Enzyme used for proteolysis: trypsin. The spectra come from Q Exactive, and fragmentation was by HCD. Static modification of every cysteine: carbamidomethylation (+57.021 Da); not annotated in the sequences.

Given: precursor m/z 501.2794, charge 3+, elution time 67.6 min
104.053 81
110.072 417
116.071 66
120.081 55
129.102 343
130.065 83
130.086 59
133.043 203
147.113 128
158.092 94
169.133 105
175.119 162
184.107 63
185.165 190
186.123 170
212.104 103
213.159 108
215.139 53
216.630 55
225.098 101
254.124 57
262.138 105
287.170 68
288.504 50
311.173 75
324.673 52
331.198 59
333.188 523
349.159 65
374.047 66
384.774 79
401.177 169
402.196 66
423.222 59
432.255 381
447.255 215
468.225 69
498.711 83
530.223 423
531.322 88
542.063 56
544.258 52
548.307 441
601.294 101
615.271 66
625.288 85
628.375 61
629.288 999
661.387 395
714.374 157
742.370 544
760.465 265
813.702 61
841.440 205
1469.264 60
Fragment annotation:
b5: 629.288
b6: 742.370
y5: 548.307
b4: 530.223
y6: 661.387
y1-H2O: 129.102
y7: 760.465
y4: 447.255
b7: 841.440
internal VI-CO: 185.165
internal GK: 186.123
b3: 401.177
a6: 714.374
y1: 147.113
internal VI: 213.159
y2: 262.138
a5: 601.294
internal TGK: 287.170
internal TGKD: 402.196
y6^2+: 331.198
y1-NH3: 130.086
b2-H2O: 254.124
internal LT: 215.139
Top hit: RDD[+14.0157]EVIVLTGKDK (35%) or RD[+14.0157]DEVIVLTGKDK (30%) or R[+14.0157]DDEVIVLTGKDK (20%)
These differ only in where the modification sits.
Measured neutral mass: 1500.816 Da